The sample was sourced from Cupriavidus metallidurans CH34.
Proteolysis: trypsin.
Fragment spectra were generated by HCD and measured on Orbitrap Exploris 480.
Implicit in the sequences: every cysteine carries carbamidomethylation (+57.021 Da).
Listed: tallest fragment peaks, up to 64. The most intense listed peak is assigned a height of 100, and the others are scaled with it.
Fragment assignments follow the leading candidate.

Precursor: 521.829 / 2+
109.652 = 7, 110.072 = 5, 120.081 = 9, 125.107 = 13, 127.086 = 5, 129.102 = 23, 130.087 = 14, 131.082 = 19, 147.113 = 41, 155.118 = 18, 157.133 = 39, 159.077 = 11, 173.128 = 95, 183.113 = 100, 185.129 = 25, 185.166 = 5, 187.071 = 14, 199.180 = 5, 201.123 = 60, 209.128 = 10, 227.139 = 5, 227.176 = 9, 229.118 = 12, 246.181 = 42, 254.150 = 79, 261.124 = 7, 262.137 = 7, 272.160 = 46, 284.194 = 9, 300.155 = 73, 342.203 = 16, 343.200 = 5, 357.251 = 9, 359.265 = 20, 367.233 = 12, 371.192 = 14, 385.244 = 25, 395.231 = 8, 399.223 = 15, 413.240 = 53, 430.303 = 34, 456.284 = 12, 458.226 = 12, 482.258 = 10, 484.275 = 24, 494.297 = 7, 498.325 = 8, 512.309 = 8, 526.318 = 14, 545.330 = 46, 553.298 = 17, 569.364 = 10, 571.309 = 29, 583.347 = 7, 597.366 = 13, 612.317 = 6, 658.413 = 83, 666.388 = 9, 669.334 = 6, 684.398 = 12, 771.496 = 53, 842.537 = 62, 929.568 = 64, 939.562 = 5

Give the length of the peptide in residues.
Peptide length = 10 residues.

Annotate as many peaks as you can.
y1 +K = 147.11 | y2 +V = 246.18 | y3 +L = 359.27 | y4 +A = 430.30 | y5 +D = 545.33 | y6 +L = 658.41 | y7 +L = 771.50 | y8 +A = 842.54 | y9 +S = 929.57 | b2 +LS = 201.12 | b3 +A = 272.16 | b4 +L = 385.24 | b5 +L = 498.33 | b7 +DA = 684.40 | y1-H2O = 129.10 | y1-NH3 = 130.09 | y9-H2O^2+ = 456.28 | b2-H2O = 183.11 | b3-H2O = 254.15 | b4-H2O = 367.23 | b7-H2O = 666.39 | a2 = 173.13 | a4 = 357.25 | SA-CO internal = 131.08 | AL-CO internal = 157.13 | SA internal = 159.08 | AL internal = 185.13 | DA internal = 187.07 | LL-CO internal = 199.18 | LL internal = 227.18 | LD internal = 229.12 | ALV internal = 284.19 | LDA internal = 300.16 | LLD internal = 342.20 | DALV internal = 399.22 | ALLD internal = 413.24

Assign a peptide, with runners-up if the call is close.
LSALLDALVK - 99%

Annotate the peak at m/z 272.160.
That peak, m/z 272.160, is b3: the first 3 residues (LSA), charge 1+.

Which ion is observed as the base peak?
What appears at m/z 183.113 is b2-H2O, namely the first 2 residues (LS), charge 1+ after loss of water.

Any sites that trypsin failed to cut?
Missed cleavages: none.

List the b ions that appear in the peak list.
b2, b3, b4, b5 and b7.